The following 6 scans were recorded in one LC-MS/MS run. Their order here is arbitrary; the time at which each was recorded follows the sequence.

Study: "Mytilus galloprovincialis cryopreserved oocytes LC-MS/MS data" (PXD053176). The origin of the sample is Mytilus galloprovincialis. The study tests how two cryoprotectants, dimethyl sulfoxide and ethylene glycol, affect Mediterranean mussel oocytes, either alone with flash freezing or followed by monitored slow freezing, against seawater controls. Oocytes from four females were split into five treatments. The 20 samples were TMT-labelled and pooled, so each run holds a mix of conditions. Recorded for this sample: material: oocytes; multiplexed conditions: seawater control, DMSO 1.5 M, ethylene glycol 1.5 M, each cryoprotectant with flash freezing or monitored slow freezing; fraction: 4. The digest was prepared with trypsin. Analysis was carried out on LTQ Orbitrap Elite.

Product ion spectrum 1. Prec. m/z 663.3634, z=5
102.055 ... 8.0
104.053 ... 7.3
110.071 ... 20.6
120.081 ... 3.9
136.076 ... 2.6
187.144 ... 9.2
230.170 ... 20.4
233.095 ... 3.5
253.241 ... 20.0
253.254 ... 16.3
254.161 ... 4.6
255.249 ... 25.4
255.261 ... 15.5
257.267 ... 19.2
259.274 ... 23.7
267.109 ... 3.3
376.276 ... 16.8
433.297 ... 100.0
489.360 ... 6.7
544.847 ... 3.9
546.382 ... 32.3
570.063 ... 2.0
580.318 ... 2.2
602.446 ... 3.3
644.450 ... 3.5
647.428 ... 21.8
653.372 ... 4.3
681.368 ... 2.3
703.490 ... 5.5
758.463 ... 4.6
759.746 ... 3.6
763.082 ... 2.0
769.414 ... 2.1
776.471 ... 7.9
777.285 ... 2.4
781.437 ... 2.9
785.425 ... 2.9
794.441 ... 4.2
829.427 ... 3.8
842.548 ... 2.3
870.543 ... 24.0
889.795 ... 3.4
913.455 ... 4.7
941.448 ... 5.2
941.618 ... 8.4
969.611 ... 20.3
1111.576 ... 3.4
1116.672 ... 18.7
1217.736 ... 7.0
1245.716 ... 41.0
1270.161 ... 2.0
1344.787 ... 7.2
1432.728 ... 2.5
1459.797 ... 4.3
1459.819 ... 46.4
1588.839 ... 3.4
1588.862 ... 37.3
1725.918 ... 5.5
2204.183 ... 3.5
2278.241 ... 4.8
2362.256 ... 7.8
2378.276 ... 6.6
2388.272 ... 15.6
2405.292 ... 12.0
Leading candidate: [TMT6plex]-K[TMT6plex]GPEVFEVDEHPRPQTTMETLGK[TMT6plex]
Confidence: confident
Assignments:
102.055 ... 8.0 <immonium E>
104.053 ... 7.3 <immonium M>
110.071 ... 20.6 <immonium H>
120.081 ... 3.9 <immonium F>
136.076 ... 2.6 <unassigned>
187.144 ... 9.2 <unassigned>
230.170 ... 20.4 <cleaved tag>
233.095 ... 3.5 <TM internal>
253.241 ... 20.0 <unassigned>
253.254 ... 16.3 <unassigned>
254.161 ... 4.6 <PR internal>
255.249 ... 25.4 <unassigned>
255.261 ... 15.5 <unassigned>
257.267 ... 19.2 <unassigned>
259.274 ... 23.7 <unassigned>
267.109 ... 3.3 <EH internal>
376.276 ... 16.8 <y1>
433.297 ... 100.0 <y2>
489.360 ... 6.7 <unassigned>
544.847 ... 3.9 <unassigned>
546.382 ... 32.3 <y3>
570.063 ... 2.0 <unassigned>
580.318 ... 2.2 <PRPQT internal>
602.446 ... 3.3 <unassigned>
644.450 ... 3.5 <b2>
647.428 ... 21.8 <y4>
653.372 ... 4.3 <unassigned>
681.368 ... 2.3 <PRPQTT internal>
703.490 ... 5.5 <unassigned>
758.463 ... 4.6 <y5-18>
759.746 ... 3.6 <unassigned>
763.082 ... 2.0 <unassigned>
769.414 ... 2.1 <unassigned>
776.471 ... 7.9 <y5>
777.285 ... 2.4 <unassigned>
781.437 ... 2.9 <unassigned>
785.425 ... 2.9 <unassigned>
794.441 ... 4.2 <y12^2+>
829.427 ... 3.8 <unassigned>
842.548 ... 2.3 <a4>
870.543 ... 24.0 <b4>
889.795 ... 3.4 <unassigned>
913.455 ... 4.7 <unassigned>
941.448 ... 5.2 <unassigned>
941.618 ... 8.4 <a5>
969.611 ... 20.3 <b5>
1111.576 ... 3.4 <unassigned>
1116.672 ... 18.7 <b6>
1217.736 ... 7.0 <a7>
1245.716 ... 41.0 <b7>
1270.161 ... 2.0 <unassigned>
1344.787 ... 7.2 <b8>
1432.728 ... 2.5 <unassigned>
1459.797 ... 4.3 <unassigned>
1459.819 ... 46.4 <b9>
1588.839 ... 3.4 <unassigned>
1588.862 ... 37.3 <b10>
1725.918 ... 5.5 <b11>
2204.183 ... 3.5 <b15>
2278.241 ... 4.8 <unassigned>
2362.256 ... 7.8 <unassigned>
2378.276 ... 6.6 <unassigned>
2388.272 ... 15.6 <b17-18>
2405.292 ... 12.0 <unassigned>
tR = 106.6 min

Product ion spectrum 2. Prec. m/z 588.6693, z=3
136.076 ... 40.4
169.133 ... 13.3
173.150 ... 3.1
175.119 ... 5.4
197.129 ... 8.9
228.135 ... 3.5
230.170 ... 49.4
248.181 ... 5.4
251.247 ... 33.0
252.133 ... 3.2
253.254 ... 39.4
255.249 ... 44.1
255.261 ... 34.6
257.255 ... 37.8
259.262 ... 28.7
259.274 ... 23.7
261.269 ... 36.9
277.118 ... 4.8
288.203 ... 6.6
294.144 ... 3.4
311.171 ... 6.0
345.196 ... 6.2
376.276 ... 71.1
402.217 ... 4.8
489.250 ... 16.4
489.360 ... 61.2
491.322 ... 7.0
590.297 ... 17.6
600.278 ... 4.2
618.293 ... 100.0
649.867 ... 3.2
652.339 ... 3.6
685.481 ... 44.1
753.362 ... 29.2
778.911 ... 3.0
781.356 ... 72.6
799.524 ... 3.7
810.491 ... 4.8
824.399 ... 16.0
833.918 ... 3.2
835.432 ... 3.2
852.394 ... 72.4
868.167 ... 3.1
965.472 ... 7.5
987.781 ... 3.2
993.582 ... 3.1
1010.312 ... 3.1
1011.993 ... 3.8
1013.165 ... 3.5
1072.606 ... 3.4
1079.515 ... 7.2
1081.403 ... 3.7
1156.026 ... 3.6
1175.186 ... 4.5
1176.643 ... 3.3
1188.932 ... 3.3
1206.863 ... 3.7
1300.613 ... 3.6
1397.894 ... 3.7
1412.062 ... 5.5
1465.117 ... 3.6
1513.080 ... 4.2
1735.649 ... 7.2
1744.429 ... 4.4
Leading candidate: [TMT6plex]-DGSEYAINPVIK[TMT6plex]
Confidence: confident
Assignments:
136.076 ... 40.4 <immonium Y>
169.133 ... 13.3 <PV-28 internal>
173.150 ... 3.1 <unassigned>
175.119 ... 5.4 <unassigned>
197.129 ... 8.9 <PV internal>
228.135 ... 3.5 <IN internal>
230.170 ... 49.4 <cleaved tag>
248.181 ... 5.4 <unassigned>
251.247 ... 33.0 <unassigned>
252.133 ... 3.2 <unassigned>
253.254 ... 39.4 <unassigned>
255.249 ... 44.1 <unassigned>
255.261 ... 34.6 <unassigned>
257.255 ... 37.8 <unassigned>
259.262 ... 28.7 <unassigned>
259.274 ... 23.7 <unassigned>
261.269 ... 36.9 <unassigned>
277.118 ... 4.8 <unassigned>
288.203 ... 6.6 <unassigned>
294.144 ... 3.4 <unassigned>
311.171 ... 6.0 <NPV internal>
345.196 ... 6.2 <b1>
376.276 ... 71.1 <y1>
402.217 ... 4.8 <b2>
489.250 ... 16.4 <b3>
489.360 ... 61.2 <y2>
491.322 ... 7.0 <unassigned>
590.297 ... 17.6 <a4>
600.278 ... 4.2 <b4-18>
618.293 ... 100.0 <b4>
649.867 ... 3.2 <unassigned>
652.339 ... 3.6 <unassigned>
685.481 ... 44.1 <y4>
753.362 ... 29.2 <a5>
778.911 ... 3.0 <unassigned>
781.356 ... 72.6 <b5>
799.524 ... 3.7 <y5>
810.491 ... 4.8 <unassigned>
824.399 ... 16.0 <a6>
833.918 ... 3.2 <unassigned>
835.432 ... 3.2 <unassigned>
852.394 ... 72.4 <b6>
868.167 ... 3.1 <unassigned>
965.472 ... 7.5 <b7>
987.781 ... 3.2 <unassigned>
993.582 ... 3.1 <unassigned>
1010.312 ... 3.1 <unassigned>
1011.993 ... 3.8 <unassigned>
1013.165 ... 3.5 <unassigned>
1072.606 ... 3.4 <unassigned>
1079.515 ... 7.2 <b8>
1081.403 ... 3.7 <unassigned>
1156.026 ... 3.6 <unassigned>
1175.186 ... 4.5 <unassigned>
1176.643 ... 3.3 <unassigned>
1188.932 ... 3.3 <unassigned>
1206.863 ... 3.7 <unassigned>
1300.613 ... 3.6 <unassigned>
1397.894 ... 3.7 <unassigned>
1412.062 ... 5.5 <unassigned>
1465.117 ... 3.6 <unassigned>
1513.080 ... 4.2 <unassigned>
1735.649 ... 7.2 <unassigned>
1744.429 ... 4.4 <unassigned>
tR = 118.0 min

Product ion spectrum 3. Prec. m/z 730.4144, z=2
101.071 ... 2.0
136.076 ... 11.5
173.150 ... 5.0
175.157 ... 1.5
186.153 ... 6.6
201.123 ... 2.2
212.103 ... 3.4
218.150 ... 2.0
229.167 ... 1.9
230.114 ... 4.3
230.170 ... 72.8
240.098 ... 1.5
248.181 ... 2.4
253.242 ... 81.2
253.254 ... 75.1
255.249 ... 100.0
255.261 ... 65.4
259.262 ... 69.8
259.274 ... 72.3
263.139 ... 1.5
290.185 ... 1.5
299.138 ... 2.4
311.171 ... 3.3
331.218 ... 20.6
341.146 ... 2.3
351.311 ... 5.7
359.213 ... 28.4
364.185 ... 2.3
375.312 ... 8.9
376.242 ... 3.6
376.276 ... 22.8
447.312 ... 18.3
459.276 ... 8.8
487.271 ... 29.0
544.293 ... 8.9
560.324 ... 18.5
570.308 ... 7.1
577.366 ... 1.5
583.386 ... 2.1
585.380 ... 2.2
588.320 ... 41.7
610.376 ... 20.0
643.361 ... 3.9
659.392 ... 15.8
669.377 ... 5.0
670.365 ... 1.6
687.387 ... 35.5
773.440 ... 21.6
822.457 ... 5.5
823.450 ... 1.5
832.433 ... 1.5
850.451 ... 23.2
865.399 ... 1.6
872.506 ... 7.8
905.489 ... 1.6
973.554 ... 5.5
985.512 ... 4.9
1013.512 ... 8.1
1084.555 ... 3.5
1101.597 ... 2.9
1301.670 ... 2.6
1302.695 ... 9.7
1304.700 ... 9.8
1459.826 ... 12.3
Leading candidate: [TMT6plex]-EQTVYYAK[TMT6plex]
Confidence: confident
Assignments:
101.071 ... 2.0 <immonium Q>
136.076 ... 11.5 <immonium Y>
173.150 ... 5.0 <unassigned>
175.157 ... 1.5 <unassigned>
186.153 ... 6.6 <unassigned>
201.123 ... 2.2 <unassigned>
212.103 ... 3.4 <unassigned>
218.150 ... 2.0 <unassigned>
229.167 ... 1.9 <unassigned>
230.114 ... 4.3 <unassigned>
230.170 ... 72.8 <cleaved tag>
240.098 ... 1.5 <unassigned>
248.181 ... 2.4 <unassigned>
253.242 ... 81.2 <unassigned>
253.254 ... 75.1 <unassigned>
255.249 ... 100.0 <unassigned>
255.261 ... 65.4 <unassigned>
259.262 ... 69.8 <unassigned>
259.274 ... 72.3 <unassigned>
263.139 ... 1.5 <unassigned>
290.185 ... 1.5 <unassigned>
299.138 ... 2.4 <unassigned>
311.171 ... 3.3 <unassigned>
331.218 ... 20.6 <a1>
341.146 ... 2.3 <unassigned>
351.311 ... 5.7 <unassigned>
359.213 ... 28.4 <b1>
364.185 ... 2.3 <TVY internal>
375.312 ... 8.9 <unassigned>
376.242 ... 3.6 <unassigned>
376.276 ... 22.8 <y1>
447.312 ... 18.3 <y2>
459.276 ... 8.8 <a2>
487.271 ... 29.0 <b2>
544.293 ... 8.9 <unassigned>
560.324 ... 18.5 <a3>
570.308 ... 7.1 <b3-18>
577.366 ... 1.5 <unassigned>
583.386 ... 2.1 <unassigned>
585.380 ... 2.2 <unassigned>
588.320 ... 41.7 <b3>
610.376 ... 20.0 <y3>
643.361 ... 3.9 <unassigned>
659.392 ... 15.8 <a4>
669.377 ... 5.0 <b4-18>
670.365 ... 1.6 <b4-17>
687.387 ... 35.5 <b4>
773.440 ... 21.6 <y4>
822.457 ... 5.5 <a5>
823.450 ... 1.5 <unassigned>
832.433 ... 1.5 <b5-18>
850.451 ... 23.2 <b5>
865.399 ... 1.6 <unassigned>
872.506 ... 7.8 <y5>
905.489 ... 1.6 <unassigned>
973.554 ... 5.5 <y6>
985.512 ... 4.9 <a6>
1013.512 ... 8.1 <b6>
1084.555 ... 3.5 <b7>
1101.597 ... 2.9 <unassigned>
1301.670 ... 2.6 <unassigned>
1302.695 ... 9.7 <unassigned>
1304.700 ... 9.8 <unassigned>
1459.826 ... 12.3 <precursor>
tR = 84.1 min

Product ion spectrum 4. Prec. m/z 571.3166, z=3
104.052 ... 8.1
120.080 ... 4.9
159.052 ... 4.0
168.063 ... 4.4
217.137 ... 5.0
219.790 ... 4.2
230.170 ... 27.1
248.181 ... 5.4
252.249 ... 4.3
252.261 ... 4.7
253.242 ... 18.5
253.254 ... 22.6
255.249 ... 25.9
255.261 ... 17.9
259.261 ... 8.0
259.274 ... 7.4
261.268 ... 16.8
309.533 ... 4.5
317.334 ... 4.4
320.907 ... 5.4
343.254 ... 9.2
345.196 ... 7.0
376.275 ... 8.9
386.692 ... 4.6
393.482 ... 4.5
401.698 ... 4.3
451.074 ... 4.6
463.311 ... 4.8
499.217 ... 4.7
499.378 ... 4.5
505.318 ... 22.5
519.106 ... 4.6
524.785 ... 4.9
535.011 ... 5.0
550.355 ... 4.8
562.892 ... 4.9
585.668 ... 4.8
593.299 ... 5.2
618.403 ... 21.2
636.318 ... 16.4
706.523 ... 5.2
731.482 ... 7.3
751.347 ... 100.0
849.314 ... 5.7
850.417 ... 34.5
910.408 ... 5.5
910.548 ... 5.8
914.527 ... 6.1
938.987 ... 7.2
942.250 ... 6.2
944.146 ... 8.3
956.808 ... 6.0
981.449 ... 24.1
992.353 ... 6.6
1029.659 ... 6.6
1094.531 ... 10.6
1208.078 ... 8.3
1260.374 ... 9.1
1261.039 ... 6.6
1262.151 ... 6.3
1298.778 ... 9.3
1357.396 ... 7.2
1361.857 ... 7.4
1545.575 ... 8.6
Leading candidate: [TMT6plex]-SFGDDVMLIEK[TMT6plex]
Confidence: confident
Assignments:
104.052 ... 8.1 <immonium M>
120.080 ... 4.9 <immonium F>
159.052 ... 4.0 <unassigned>
168.063 ... 4.4 <unassigned>
217.137 ... 5.0 <unassigned>
219.790 ... 4.2 <unassigned>
230.170 ... 27.1 <cleaved tag>
248.181 ... 5.4 <unassigned>
252.249 ... 4.3 <unassigned>
252.261 ... 4.7 <unassigned>
253.242 ... 18.5 <unassigned>
253.254 ... 22.6 <unassigned>
255.249 ... 25.9 <unassigned>
255.261 ... 17.9 <unassigned>
259.261 ... 8.0 <unassigned>
259.274 ... 7.4 <unassigned>
261.268 ... 16.8 <unassigned>
309.533 ... 4.5 <unassigned>
317.334 ... 4.4 <unassigned>
320.907 ... 5.4 <unassigned>
343.254 ... 9.2 <unassigned>
345.196 ... 7.0 <unassigned>
376.275 ... 8.9 <y1>
386.692 ... 4.6 <unassigned>
393.482 ... 4.5 <unassigned>
401.698 ... 4.3 <unassigned>
451.074 ... 4.6 <unassigned>
463.311 ... 4.8 <unassigned>
499.217 ... 4.7 <unassigned>
499.378 ... 4.5 <unassigned>
505.318 ... 22.5 <y2>
519.106 ... 4.6 <unassigned>
524.785 ... 4.9 <unassigned>
535.011 ... 5.0 <unassigned>
550.355 ... 4.8 <unassigned>
562.892 ... 4.9 <unassigned>
585.668 ... 4.8 <unassigned>
593.299 ... 5.2 <unassigned>
618.403 ... 21.2 <y3>
636.318 ... 16.4 <b4>
706.523 ... 5.2 <unassigned>
731.482 ... 7.3 <y4>
751.347 ... 100.0 <b5>
849.314 ... 5.7 <unassigned>
850.417 ... 34.5 <b6>
910.408 ... 5.5 <unassigned>
910.548 ... 5.8 <unassigned>
914.527 ... 6.1 <unassigned>
938.987 ... 7.2 <unassigned>
942.250 ... 6.2 <unassigned>
944.146 ... 8.3 <unassigned>
956.808 ... 6.0 <unassigned>
981.449 ... 24.1 <b7>
992.353 ... 6.6 <unassigned>
1029.659 ... 6.6 <unassigned>
1094.531 ... 10.6 <b8>
1208.078 ... 8.3 <unassigned>
1260.374 ... 9.1 <unassigned>
1261.039 ... 6.6 <unassigned>
1262.151 ... 6.3 <unassigned>
1298.778 ... 9.3 <unassigned>
1357.396 ... 7.2 <unassigned>
1361.857 ... 7.4 <unassigned>
1545.575 ... 8.6 <unassigned>
tR = 146.2 min

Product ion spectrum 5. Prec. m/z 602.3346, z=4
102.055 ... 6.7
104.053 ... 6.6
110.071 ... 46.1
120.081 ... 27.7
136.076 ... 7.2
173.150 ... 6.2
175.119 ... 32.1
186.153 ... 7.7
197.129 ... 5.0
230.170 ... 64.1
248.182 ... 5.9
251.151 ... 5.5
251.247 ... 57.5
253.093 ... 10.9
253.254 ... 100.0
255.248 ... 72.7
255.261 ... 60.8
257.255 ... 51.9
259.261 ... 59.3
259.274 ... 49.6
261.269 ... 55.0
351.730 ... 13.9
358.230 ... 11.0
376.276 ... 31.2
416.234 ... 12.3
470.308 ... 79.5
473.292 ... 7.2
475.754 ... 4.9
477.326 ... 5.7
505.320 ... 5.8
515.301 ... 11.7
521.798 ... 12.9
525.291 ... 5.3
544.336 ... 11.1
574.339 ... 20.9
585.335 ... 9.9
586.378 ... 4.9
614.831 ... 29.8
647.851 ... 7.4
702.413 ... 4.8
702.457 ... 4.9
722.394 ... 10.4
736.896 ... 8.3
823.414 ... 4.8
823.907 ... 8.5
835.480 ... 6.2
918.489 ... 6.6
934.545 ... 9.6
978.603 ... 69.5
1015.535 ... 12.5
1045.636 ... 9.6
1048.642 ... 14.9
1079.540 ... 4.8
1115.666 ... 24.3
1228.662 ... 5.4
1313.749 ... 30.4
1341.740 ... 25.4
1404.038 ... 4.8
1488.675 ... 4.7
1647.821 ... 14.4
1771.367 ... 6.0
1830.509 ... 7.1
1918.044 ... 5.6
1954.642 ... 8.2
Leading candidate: [TMT6plex]-K[TMT6plex]DPQDEGLMVLHDPVVR
Confidence: confident
Assignments:
102.055 ... 6.7 <immonium E>
104.053 ... 6.6 <immonium M>
110.071 ... 46.1 <immonium H>
120.081 ... 27.7 <unassigned>
136.076 ... 7.2 <unassigned>
173.150 ... 6.2 <unassigned>
175.119 ... 32.1 <y1>
186.153 ... 7.7 <unassigned>
197.129 ... 5.0 <unassigned>
230.170 ... 64.1 <cleaved tag>
248.182 ... 5.9 <unassigned>
251.151 ... 5.5 <unassigned>
251.247 ... 57.5 <unassigned>
253.093 ... 10.9 <unassigned>
253.254 ... 100.0 <unassigned>
255.248 ... 72.7 <unassigned>
255.261 ... 60.8 <unassigned>
257.255 ... 51.9 <unassigned>
259.261 ... 59.3 <unassigned>
259.274 ... 49.6 <unassigned>
261.269 ... 55.0 <unassigned>
351.730 ... 13.9 <b2^2+>
358.230 ... 11.0 <unassigned>
376.276 ... 31.2 <unassigned>
416.234 ... 12.3 <unassigned>
470.308 ... 79.5 <y4>
473.292 ... 7.2 <unassigned>
475.754 ... 4.9 <unassigned>
477.326 ... 5.7 <unassigned>
505.320 ... 5.8 <unassigned>
515.301 ... 11.7 <unassigned>
521.798 ... 12.9 <b5^2+>
525.291 ... 5.3 <unassigned>
544.336 ... 11.1 <unassigned>
574.339 ... 20.9 <unassigned>
585.335 ... 9.9 <y5>
586.378 ... 4.9 <unassigned>
614.831 ... 29.8 <b7^2+>
647.851 ... 7.4 <unassigned>
702.413 ... 4.8 <unassigned>
702.457 ... 4.9 <b2>
722.394 ... 10.4 <y6>
736.896 ... 8.3 <b9^2+>
823.414 ... 4.8 <unassigned>
823.907 ... 8.5 <unassigned>
835.480 ... 6.2 <y7>
918.489 ... 6.6 <unassigned>
934.545 ... 9.6 <y8>
978.603 ... 69.5 <unassigned>
1015.535 ... 12.5 <unassigned>
1045.636 ... 9.6 <unassigned>
1048.642 ... 14.9 <unassigned>
1079.540 ... 4.8 <unassigned>
1115.666 ... 24.3 <unassigned>
1228.662 ... 5.4 <b7>
1313.749 ... 30.4 <a8>
1341.740 ... 25.4 <b8>
1404.038 ... 4.8 <unassigned>
1488.675 ... 4.7 <unassigned>
1647.821 ... 14.4 <unassigned>
1771.367 ... 6.0 <unassigned>
1830.509 ... 7.1 <unassigned>
1918.044 ... 5.6 <unassigned>
1954.642 ... 8.2 <unassigned>
tR = 109.7 min

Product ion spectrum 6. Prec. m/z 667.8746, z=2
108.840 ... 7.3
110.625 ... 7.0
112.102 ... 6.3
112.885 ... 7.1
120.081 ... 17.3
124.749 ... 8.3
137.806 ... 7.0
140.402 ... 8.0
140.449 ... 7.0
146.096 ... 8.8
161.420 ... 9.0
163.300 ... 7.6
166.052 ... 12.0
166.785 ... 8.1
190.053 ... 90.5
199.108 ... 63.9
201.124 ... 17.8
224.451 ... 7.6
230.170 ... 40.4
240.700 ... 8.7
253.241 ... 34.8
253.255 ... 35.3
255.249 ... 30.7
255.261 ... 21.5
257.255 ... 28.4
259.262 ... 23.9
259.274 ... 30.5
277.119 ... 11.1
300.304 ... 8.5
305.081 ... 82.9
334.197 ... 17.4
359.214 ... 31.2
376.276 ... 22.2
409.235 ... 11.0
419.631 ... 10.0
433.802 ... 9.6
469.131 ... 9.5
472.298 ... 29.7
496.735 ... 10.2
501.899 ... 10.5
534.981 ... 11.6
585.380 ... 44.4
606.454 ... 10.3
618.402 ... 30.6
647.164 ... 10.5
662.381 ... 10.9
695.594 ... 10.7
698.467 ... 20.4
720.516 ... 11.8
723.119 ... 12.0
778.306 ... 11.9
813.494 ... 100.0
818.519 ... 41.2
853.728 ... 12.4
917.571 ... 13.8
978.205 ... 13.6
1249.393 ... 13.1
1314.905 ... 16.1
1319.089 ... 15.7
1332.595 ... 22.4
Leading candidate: [Acetyl]-M[Oxidation]DLVSILEK[TMT6plex]
Confidence: confident
Assignments:
108.840 ... 7.3 <unassigned>
110.625 ... 7.0 <unassigned>
112.102 ... 6.3 <unassigned>
112.885 ... 7.1 <unassigned>
120.081 ... 17.3 <unassigned>
124.749 ... 8.3 <unassigned>
137.806 ... 7.0 <unassigned>
140.402 ... 8.0 <unassigned>
140.449 ... 7.0 <unassigned>
146.096 ... 8.8 <unassigned>
161.420 ... 9.0 <unassigned>
163.300 ... 7.6 <unassigned>
166.052 ... 12.0 <unassigned>
166.785 ... 8.1 <unassigned>
190.053 ... 90.5 <b1>
199.108 ... 63.9 <unassigned>
201.124 ... 17.8 <unassigned>
224.451 ... 7.6 <unassigned>
230.170 ... 40.4 <cleaved tag>
240.700 ... 8.7 <unassigned>
253.241 ... 34.8 <unassigned>
253.255 ... 35.3 <unassigned>
255.249 ... 30.7 <unassigned>
255.261 ... 21.5 <unassigned>
257.255 ... 28.4 <unassigned>
259.262 ... 23.9 <unassigned>
259.274 ... 30.5 <unassigned>
277.119 ... 11.1 <unassigned>
300.304 ... 8.5 <unassigned>
305.081 ... 82.9 <b2>
334.197 ... 17.4 <unassigned>
359.214 ... 31.2 <unassigned>
376.276 ... 22.2 <y1>
409.235 ... 11.0 <unassigned>
419.631 ... 10.0 <unassigned>
433.802 ... 9.6 <unassigned>
469.131 ... 9.5 <unassigned>
472.298 ... 29.7 <unassigned>
496.735 ... 10.2 <unassigned>
501.899 ... 10.5 <unassigned>
534.981 ... 11.6 <unassigned>
585.380 ... 44.4 <unassigned>
606.454 ... 10.3 <unassigned>
618.402 ... 30.6 <y3>
647.164 ... 10.5 <unassigned>
662.381 ... 10.9 <unassigned>
695.594 ... 10.7 <unassigned>
698.467 ... 20.4 <unassigned>
720.516 ... 11.8 <unassigned>
723.119 ... 12.0 <unassigned>
778.306 ... 11.9 <unassigned>
813.494 ... 100.0 <unassigned>
818.519 ... 41.2 <y5>
853.728 ... 12.4 <unassigned>
917.571 ... 13.8 <unassigned>
978.205 ... 13.6 <unassigned>
1249.393 ... 13.1 <unassigned>
1314.905 ... 16.1 <unassigned>
1319.089 ... 15.7 <unassigned>
1332.595 ... 22.4 <unassigned>
tR = 180.9 min